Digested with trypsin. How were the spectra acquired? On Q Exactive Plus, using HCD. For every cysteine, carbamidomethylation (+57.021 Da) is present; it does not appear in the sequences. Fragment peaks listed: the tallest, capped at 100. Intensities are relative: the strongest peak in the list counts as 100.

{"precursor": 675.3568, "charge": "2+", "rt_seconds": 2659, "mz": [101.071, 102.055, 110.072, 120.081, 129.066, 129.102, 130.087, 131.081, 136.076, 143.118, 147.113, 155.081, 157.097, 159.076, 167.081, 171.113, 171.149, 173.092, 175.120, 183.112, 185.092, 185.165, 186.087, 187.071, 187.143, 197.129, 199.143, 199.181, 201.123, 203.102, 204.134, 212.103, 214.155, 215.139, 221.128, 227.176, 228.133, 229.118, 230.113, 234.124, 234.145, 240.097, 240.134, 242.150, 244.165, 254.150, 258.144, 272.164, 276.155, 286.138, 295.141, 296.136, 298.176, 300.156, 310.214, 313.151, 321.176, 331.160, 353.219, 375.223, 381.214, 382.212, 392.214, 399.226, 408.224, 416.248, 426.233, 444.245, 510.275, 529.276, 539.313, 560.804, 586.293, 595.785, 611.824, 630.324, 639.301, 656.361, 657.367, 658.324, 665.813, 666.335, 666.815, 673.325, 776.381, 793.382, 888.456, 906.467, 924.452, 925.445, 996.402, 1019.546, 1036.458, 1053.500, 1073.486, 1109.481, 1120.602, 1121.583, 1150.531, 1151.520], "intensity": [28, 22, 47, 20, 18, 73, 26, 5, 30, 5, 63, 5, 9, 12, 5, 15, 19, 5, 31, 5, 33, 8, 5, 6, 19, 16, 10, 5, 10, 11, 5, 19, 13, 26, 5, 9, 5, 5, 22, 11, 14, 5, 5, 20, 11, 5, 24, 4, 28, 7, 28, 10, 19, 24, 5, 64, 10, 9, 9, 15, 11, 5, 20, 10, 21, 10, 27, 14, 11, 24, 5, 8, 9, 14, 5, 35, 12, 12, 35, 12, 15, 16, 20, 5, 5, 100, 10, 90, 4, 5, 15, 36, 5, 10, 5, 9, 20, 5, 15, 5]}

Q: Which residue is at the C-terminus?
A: K, lysine.

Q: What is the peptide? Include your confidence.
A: GATTLIYTHASSK
Estimated confidence: 0.99

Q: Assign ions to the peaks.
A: 101.071 (a2) | 110.072 (imm H) | 129.066 (b2) | 129.102 (y1-H2O) | 130.087 (y1-NH3) | 131.081 (internal AS-CO) | 136.076 (imm Y) | 147.113 (y1) | 155.081 (internal AT-H2O) | 159.076 (internal AS) | 173.092 (internal AT) | 185.092 (internal TT-H2O) | 187.143 (internal TL-CO) | 197.129 (internal TL-H2O) | 199.181 (internal LI-CO) | 203.102 (internal TT) | 212.103 (b3-H2O) | 215.139 (internal TL) | 227.176 (internal LI) | 230.113 (b3) | 234.145 (y2) | 296.136 (internal HAS) | 313.151 (b4-H2O) | 321.176 (y3) | 331.160 (b4) | 392.214 (y4) | 416.248 (a5) | 426.233 (b5-H2O) | 444.245 (b5) | 510.275 (y9++) | 529.276 (y5) | 539.313 (b6-H2O) | 560.804 (y10++) | 630.324 (y6) | 793.382 (y7) | 888.456 (y8-H2O) | 906.467 (y8) | 1019.546 (y9) | 1120.602 (y10)

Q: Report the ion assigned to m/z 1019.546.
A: The signal at m/z 1019.546 corresponds to y9, namely the last 9 residues (LIYTHASSK), charge 1+.

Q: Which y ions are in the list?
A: y1, y2, y3, y4, y5, y6, y7, y8, y9 and y10.

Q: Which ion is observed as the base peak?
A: Peak at m/z 793.382, assigned y7: the last 7 residues (YTHASSK), charge 1+.